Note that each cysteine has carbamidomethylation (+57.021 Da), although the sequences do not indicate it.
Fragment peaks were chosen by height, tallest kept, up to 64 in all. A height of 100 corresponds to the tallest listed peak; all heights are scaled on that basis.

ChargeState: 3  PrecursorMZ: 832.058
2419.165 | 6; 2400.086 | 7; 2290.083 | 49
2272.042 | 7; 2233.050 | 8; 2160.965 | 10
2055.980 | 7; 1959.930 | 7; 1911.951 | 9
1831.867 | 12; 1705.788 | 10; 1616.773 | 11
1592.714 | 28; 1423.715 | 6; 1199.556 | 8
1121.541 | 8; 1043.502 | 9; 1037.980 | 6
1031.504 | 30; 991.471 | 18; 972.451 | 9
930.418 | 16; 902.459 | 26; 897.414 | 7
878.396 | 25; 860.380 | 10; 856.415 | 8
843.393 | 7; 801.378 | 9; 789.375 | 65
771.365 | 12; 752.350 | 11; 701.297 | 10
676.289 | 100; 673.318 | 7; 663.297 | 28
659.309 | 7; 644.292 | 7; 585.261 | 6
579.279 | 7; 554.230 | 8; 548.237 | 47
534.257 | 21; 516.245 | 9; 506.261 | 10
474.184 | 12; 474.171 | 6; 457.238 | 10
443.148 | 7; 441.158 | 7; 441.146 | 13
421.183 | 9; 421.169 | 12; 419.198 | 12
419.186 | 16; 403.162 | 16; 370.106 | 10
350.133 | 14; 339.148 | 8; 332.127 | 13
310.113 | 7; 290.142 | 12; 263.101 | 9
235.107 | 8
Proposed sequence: DFSALESQLQDTQELLQEEN[Deamidated]R
Posterior probability: 98%
Chemical formula: C104H164N28O43
Theoretical neutral mass: 2493.1507 Da
Backbone bonds with an ion: 14 of 20
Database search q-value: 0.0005
From protein: Myosin-9 (Myh9, Q8VDD5)
Protein's organism: Mus musculus
Order not shown by the fragments: D1-F2, S7-Q8, Q10-Q13, N20-R21
Ion assignments: 235.107 a2, 263.101 b2, 290.142 y2, 332.127 b3-H2O, 350.133 b3, 403.162 b4-H2O, 419.186 y3, 421.169 b4, 457.238 int SQLQ, 474.184 int DTQE, 506.261 a5, 516.245 y8^2, 534.257 b5, 548.237 y4, 663.297 b6, 676.289 y5, 752.350 y12^2, 771.365 y6-H2O, 789.375 y6, 860.380 b8-H2O, 878.396 b8, 902.459 y7, 972.451 y16-NH3^2, 991.471 b9, 1031.504 y8, 1592.714 b14, 1616.773 y13, 1705.788 b15, 1831.867 y15, 2055.980 y17-H2O

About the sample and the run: The material is from Mus musculus. The sample: material: bone marrow myeloma cells; treatment: immunoprecipitation with anti-YBX1 antibody; extract: YBX1 immunoprecipitate, in-gel trypsin digest. Enzyme used for proteolysis: trypsin. Instrument and fragmentation method: Q Exactive HF, CID.